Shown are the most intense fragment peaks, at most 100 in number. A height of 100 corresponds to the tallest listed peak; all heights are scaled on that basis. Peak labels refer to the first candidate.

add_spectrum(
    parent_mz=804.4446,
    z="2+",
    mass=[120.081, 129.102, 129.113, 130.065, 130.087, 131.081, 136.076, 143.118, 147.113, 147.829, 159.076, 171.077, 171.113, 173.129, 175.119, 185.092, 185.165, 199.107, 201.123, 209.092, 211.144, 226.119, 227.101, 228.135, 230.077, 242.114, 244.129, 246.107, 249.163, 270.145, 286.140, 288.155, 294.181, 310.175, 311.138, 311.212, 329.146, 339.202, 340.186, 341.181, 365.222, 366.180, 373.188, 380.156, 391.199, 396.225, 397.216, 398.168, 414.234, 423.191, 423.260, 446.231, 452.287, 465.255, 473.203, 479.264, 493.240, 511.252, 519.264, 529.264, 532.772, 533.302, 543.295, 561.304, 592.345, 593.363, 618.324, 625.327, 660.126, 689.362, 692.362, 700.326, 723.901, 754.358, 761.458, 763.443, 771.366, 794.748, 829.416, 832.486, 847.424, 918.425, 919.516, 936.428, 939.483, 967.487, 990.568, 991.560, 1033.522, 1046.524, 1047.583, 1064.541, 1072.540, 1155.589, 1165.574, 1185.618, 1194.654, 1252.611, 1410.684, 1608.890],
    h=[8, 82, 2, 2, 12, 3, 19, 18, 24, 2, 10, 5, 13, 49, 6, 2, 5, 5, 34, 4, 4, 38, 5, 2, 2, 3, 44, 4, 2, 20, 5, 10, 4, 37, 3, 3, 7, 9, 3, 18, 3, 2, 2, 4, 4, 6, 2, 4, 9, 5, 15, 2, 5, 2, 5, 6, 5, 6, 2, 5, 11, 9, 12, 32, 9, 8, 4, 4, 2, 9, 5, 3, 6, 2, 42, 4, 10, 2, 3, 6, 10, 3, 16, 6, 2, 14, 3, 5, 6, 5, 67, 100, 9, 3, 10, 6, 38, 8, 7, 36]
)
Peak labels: y1 (147.113); y2 (310.175); y3 (423.260); y5 (593.363); y7 (761.458); y8 (832.486); y9 (919.516); y10 (990.568); y11 (1047.583); y12 (1194.654); b2 (171.113); b3 (286.140); b4 (414.234); b5 (561.304); b6 (618.324); b7 (689.362); b9 (847.424); b12 (1072.540); b13 (1185.618); y1-H2O (129.102); y1-NH3 (130.087); b4-H2O (396.225); b5-H2O (543.295); b9-H2O (829.416); a2 (143.118); internal-PAG (226.119); internal-PAGI (339.202); internal-DKF (391.199); internal-PAGII (452.287); imm(F) (120.081); imm(Y) (136.076)
Peptide: GIDKFGASAPAGIIYK
Match confidence: 99%
Calculated monoisotopic mass: 1606.8719 Da
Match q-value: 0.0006
Neutral mass: 1606.875 Da
Specificity: one end was not made by the enzyme

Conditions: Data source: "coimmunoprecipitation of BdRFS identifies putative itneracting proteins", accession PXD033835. Taxon: Brachypodium distachyon. The digestion used trypsin. For these measurements the instrument was Q Exactive HF. Charge deconvolution was applied to those fragments whose charge was readable.